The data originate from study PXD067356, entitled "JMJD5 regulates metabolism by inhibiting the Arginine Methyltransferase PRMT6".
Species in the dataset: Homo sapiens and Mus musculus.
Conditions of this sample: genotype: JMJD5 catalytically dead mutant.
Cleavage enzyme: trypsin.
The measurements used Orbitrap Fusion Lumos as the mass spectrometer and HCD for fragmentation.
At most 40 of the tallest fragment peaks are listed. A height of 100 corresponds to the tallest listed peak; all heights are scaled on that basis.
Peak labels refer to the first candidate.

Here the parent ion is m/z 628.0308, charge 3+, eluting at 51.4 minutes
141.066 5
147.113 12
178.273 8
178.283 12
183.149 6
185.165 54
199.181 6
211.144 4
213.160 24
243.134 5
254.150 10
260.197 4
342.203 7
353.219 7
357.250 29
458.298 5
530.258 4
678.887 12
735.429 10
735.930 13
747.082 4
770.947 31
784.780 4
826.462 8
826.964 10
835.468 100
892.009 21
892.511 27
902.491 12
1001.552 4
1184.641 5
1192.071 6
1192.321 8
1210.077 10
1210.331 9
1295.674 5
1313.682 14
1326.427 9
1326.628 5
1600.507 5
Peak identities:
m/z 147.11: y1
m/z 183.15: PL-CO internal
m/z 185.17: a2
m/z 211.14: PL internal
m/z 213.16: b2
m/z 243.13: LE internal
m/z 260.20: y2
m/z 342.20: b3
m/z 357.25: y3
m/z 458.30: y4
m/z 678.89: y11^2
m/z 735.43: y12^2
m/z 735.93: y12^2 M+1
m/z 770.95: y13^2
m/z 826.46: y14-H2O^2
m/z 826.96: y14-NH3^2
m/z 835.47: y14^2
m/z 892.01: y15^2
m/z 892.51: y15^2 M+1
What it could be:
- VLEALQVLRC(cam)ELTPLK (confident, 99%)
Modifications: carbamidomethylation on C10
Elemental formula: C84H148N22O24S
Share of listed intensity explained: 71%
Cleavages seen: 9 of 15
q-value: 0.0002
Residues the ladder does not order: Q6-L12